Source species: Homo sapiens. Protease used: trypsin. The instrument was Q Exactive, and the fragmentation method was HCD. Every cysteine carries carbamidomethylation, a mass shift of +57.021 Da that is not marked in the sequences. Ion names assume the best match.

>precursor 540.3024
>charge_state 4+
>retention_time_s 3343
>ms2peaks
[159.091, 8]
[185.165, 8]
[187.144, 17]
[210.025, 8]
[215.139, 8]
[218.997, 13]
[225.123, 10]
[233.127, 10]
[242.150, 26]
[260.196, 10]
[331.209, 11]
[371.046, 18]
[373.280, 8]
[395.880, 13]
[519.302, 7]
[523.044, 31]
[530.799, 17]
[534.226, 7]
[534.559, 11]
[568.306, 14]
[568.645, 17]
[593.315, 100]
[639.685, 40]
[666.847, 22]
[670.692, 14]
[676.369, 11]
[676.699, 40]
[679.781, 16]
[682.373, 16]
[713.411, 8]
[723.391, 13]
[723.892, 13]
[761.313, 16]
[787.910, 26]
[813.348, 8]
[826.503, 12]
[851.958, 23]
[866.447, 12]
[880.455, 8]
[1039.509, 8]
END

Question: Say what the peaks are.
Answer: y2 (260.196) | y3 (373.280) | y3^2 (187.144) | y10^2 (593.315) | y10^3 (395.880) | y11^2 (666.847) | y12^2 (723.391) | y13^2 (787.910) | y14^2 (851.958) | y14^3 (568.306) | y16^3 (639.685) | y17^3 (682.373) | b2 (242.150) | b6 (713.411) | b7 (826.503) | b2-NH3 (225.123) | int. TL (215.139) | y14^3+i (568.645) | y12^2+i (723.892)

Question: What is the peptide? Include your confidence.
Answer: LQTLKELFPQRSDNDLLK, confident, 99%

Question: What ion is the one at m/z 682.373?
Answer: mz=682.373; ion=y17^3; description=the last 17 residues (QTLKELFPQRSDNDLLK), charge 3+

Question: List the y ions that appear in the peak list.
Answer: y2, y3, y10, y11, y12, y13, y14, y16 and y17.

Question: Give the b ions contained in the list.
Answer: b2, b6 and b7.